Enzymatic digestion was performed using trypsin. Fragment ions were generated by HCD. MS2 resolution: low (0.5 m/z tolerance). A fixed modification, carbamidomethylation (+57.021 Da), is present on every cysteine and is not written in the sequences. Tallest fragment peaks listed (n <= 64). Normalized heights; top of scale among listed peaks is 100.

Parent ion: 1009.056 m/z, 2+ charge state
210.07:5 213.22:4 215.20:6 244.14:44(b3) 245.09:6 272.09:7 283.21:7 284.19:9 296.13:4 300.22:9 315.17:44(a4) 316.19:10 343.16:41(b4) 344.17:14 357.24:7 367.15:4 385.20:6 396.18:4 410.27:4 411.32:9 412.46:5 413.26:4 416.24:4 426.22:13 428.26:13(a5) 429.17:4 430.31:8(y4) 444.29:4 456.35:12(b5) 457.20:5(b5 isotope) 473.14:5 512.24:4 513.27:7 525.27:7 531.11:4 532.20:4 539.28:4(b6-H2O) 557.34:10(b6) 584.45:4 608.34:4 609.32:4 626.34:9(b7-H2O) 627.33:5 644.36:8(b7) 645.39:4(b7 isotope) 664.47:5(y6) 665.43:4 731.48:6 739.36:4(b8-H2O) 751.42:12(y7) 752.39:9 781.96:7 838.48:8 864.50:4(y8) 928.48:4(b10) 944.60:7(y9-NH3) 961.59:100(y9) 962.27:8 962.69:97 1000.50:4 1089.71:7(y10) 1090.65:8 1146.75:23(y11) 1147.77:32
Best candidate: AGDVITSLNGKPISSFAALR - 99%
Modified residues: none
Formula: C89H149N25O28
Theoretical neutral mass: 2016.1004 Da
Explained intensity: 49%
Bond coverage: 12 of 19
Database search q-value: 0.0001